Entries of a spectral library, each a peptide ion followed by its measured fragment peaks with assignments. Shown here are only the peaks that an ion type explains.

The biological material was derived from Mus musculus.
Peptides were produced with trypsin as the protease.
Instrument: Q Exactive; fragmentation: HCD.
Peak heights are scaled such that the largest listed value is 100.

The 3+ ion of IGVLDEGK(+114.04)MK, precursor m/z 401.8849
86.097|100 [immonium L/I]
129.102|27 [y1-H2O+]
84.081|20 [immonium K-NH3]
821.384|15 [y6+]
102.055|12 [immonium E]
577.314|10 [y4+]
706.354|9 [y5+]
157.097|8 [int(GV)]
147.113|8 [y1+]
171.113|8 [b2+]
270.181|8 [b3+]
520.290|6 [y3+]
278.154|6 [y2+]
934.462|6 [y7+]
84.045|5 [immonium E-H2O]
229.119|5 [int(LD)]
185.164|4 [int(VL-CO)]
201.123|4 [int(LD-CO)]
130.086|4 [y1-NH3+]
88.040|3 [immonium D]
213.159|3 [int(VL)]
688.341|3 [y5-H2O+]
104.053|2 [immonium M]
385.210|1 [int(GVLD)]
498.288|1 [b5+]
143.118|1 [a2+]
245.076|1 [int(DE)]
217.081|1 [int(DE-CO)]
803.370|1 [y6-H2O+]
Est. probability: 0.99

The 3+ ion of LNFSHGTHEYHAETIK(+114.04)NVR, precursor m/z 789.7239
1044.579|100 [y8+]
973.542|66 [y7+]
884.938|65 [y14++]
228.134|63 [b2+]
996.985|59 [y16++]
953.465|49 [y15++]
844.501|49 [y6+]
784.052|39 [precursor-NH3+++]
591.322|38 [y9++]
752.364|38 [y18+++ 13C]
1070.522|35 [y17++]
714.015|34 [y17+++]
662.295|32 [b11++]
1181.636|29 [y9+]
672.855|26 [y10++]
1023.469|25 [b9+]
752.029|24 [y18+++]
1186.529|23 [b10+]
697.814|22 [b12++]
664.987|22 [y16+++]
805.901|22 [y12++]
762.337|19 [b13++]
175.119|19 [y1+]
743.451|18 [y5+]
512.235|16 [b9++]
783.723|15 [precursor-H2O+++]
1344.705|14 [y10+]
856.424|12 [y13++]
875.936|11 [y14-H2O++]
211.108|11 [b2-NH3+]
388.231|10 [y3+]
375.204|10 [b3+]
599.296|10 [b5+]
571.301|10 [a5+]
301.129|10 [int(YH)]
894.418|9 [b8+]
581.284|6 [b5-H2O+]
1158.525|5 [a10+]
944.459|5 [y15-H2O++]
1061.998|5 [y17-NH3++]
262.119|4 [int(NF)]
593.766|4 [b10++]
1127.541|4 [y18++]
737.374|4 [y11++]
209.104|4 [int(HA)]
462.234|4 [b4+]
273.132|4 [int(YH-CO)]
Est. probability: 0.99

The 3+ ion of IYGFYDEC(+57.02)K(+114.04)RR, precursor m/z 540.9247
672.809|100 [y9++]
754.341|57 [y10++]
136.076|43 [immonium Y]
249.160|23 [a2+]
431.719|17 [y5++]
175.119|7 [y1+]
120.081|7 [immonium F]
664.295|6 [y9-NH3++]
570.766|6 [y7++]
277.155|4 [b2+]
745.825|4 [y10-NH3++]
960.429|4 [y6-NH3+]
367.198|3 [y4++]
1123.504|3 [y7-NH3+]
368.161|1 [int(YGF)]
845.403|1 [y5-NH3+]
112.087|1 [immonium R-NH3]
716.364|1 [y4-NH3+]
Est. probability: 0.99

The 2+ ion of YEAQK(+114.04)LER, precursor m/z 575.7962
136.076|100 [immonium Y]
858.477|90 [y6+]
265.118|59 [a2+]
293.112|44 [b2+]
987.519|23 [y7+]
787.441|23 [y5+]
175.119|22 [y1+]
659.379|19 [y4+]
86.097|16 [immonium L/I]
417.247|16 [y3+]
304.161|8 [y2+]
485.264|6 [y7-H2O++]
429.745|5 [y6++]
385.709|4 [y5-NH3++]
84.045|4 [immonium E-H2O]
102.055|4 [immonium E]
Est. probability: 0.99

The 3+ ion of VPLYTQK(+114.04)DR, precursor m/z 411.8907
136.075|100 [immonium Y]
175.119|61 [y1+]
924.452|43 [y6+]
290.145|38 [y2+]
761.388|36 [y5+]
532.283|35 [y3+]
86.097|25 [immonium L/I]
88.040|23 [immonium D]
169.133|20 [a2+]
660.341|17 [y4+]
567.797|16 [y8++]
197.128|14 [b2+]
1037.535|14 [y7+]
378.868|13 [y8+++]
374.208|12 [int(PLY)]
101.071|12 [immonium Q]
Est. probability: 0.99

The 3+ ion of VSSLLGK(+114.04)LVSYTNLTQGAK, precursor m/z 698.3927
1082.546|100 [y10+]
1181.620|63 [y11+]
832.453|55 [y8+]
256.129|39 [b3-H2O+]
413.249|36 [int(LGK(+114.04))]
504.279|34 [y5+]
201.123|33 [y2-NH3+]
731.401|32 [y7+]
995.516|30 [y9+]
512.319|29 [int(GK(+114.04)LV)]
159.112|28 [a2+]
1294.705|28 [y12+]
797.429|28 [y14++]
147.113|14 [y1+]
300.166|14 [int(GK(+114.04))]
369.214|14 [b4-H2O+]
275.172|13 [y3+]
187.107|13 [b2+]
768.919|12 [y13++]
169.097|12 [b2-H2O+]
526.337|11 [int(LLGK(+114.04))]
288.154|11 [int(SSL)]
912.546|11 [b8+]
274.139|10 [b3+]
401.240|10 [int(SSLL)]
Est. probability: 0.99